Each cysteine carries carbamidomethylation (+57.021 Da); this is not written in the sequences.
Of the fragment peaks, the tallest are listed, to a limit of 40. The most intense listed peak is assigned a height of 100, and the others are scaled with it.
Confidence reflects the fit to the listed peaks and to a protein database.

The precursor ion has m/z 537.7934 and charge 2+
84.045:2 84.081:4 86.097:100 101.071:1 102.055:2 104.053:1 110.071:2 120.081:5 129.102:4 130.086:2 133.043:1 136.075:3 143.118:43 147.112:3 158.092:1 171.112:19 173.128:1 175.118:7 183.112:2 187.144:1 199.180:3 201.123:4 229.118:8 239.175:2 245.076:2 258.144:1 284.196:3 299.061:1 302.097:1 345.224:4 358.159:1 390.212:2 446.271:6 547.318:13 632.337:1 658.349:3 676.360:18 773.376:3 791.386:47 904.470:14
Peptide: GLIDETTGLR
Estimated confidence: very high
Next best: nothing close
Formula: C45H79N13O17
Share of listed intensity explained: 87%
Backbone bonds with an ion: 7 of 9
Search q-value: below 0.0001
Protein's organism: Sparus aurata
Neutral mass: 1073.572 Da
Order not shown by the fragments: G1-L2, G8-L9
Fragment assignments: [(84.045, "imm E-H2O"), (86.097, "imm L/I"), (102.055, "imm E"), (143.118, "a2"), (158.092, "y1-NH3"), (171.112, "b2"), (175.118, "y1"), (201.123, "internal-ID-CO"), (229.118, "internal-ID"), (245.076, "internal-DE"), (284.196, "b3"), (345.224, "y3"), (358.159, "internal-IDE"), (446.271, "y4"), (547.318, "y5"), (658.349, "y6-H2O"), (676.360, "y6"), (773.376, "y7-H2O"), (791.386, "y7"), (904.470, "y8")]

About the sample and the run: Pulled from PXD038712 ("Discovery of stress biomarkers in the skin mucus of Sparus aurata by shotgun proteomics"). This one is from Sparus aurata. Sample conditions: material: skin mucus; treatment: hypoxia. The protease used was trypsin. Acquisition instrument: Q Exactive.